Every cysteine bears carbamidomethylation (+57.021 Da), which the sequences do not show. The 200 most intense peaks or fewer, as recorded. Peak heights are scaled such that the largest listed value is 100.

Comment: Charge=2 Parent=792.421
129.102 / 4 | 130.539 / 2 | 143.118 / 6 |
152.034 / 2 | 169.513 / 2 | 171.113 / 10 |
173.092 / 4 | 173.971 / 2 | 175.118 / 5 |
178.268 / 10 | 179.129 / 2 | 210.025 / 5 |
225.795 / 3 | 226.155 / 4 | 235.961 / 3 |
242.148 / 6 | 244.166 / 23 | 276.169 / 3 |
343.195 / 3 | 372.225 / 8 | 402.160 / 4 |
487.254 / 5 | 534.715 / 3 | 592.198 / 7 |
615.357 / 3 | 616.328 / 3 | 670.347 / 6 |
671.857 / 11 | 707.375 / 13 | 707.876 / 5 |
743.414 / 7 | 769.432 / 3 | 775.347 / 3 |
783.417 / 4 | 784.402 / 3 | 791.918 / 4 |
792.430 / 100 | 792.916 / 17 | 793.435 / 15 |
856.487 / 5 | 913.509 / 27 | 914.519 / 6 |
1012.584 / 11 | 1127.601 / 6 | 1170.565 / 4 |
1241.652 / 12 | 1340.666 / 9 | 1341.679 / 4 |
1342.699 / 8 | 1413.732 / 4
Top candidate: GIATNDVGIQKDGAPK
Confidence in the match: 0.99
Alternatives: none in contention
Mods: none
Elemental formula: C67H114N20O24
Calculated mass: 1582.8315 Da
Share of listed intensity explained: 50%
Cleavages seen: 12 of 15
Protein: Electron transfer flavoprotein-ubiquinone oxidoreductase, mitochondrial (Etfdh, Q921G7)
Residues: 212-227
Residues whose order the peaks leave open: G1-I2, G13-A14, P15-K16
Annotation: 244.166 (y2) | 372.225 (y4) | 487.254 (y5) | 615.357 (y6) | 743.414 (y7) | 856.487 (y8) | 913.509 (y9) | 1012.584 (y10) | 1127.601 (y11) | 1241.652 (y12) | 1342.699 (y13) | 671.857 (y13++) | 1413.732 (y14) | 707.375 (y14++) | 171.113 (b2) | 242.148 (b3) | 343.195 (b4) | 1340.666 (b14) | 129.102 (y1-H2O) | 226.155 (y2-H2O) | 143.118 (a2) | 783.417 (parent-H2O++) | 173.092 (internal AT) | 402.160 (internal ATND) | 707.876 (y14++ iso1) | 914.519 (y9 iso1) | 1341.679 (b14 iso1)

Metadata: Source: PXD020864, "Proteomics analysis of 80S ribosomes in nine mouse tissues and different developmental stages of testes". The material is from Mus musculus. Recorded for this sample: material: liver; time: adult; extract: 80S ribosome (monosome) proteins. The digest was prepared with trypsin. Instrument and fragmentation method: Orbitrap Fusion Lumos, HCD.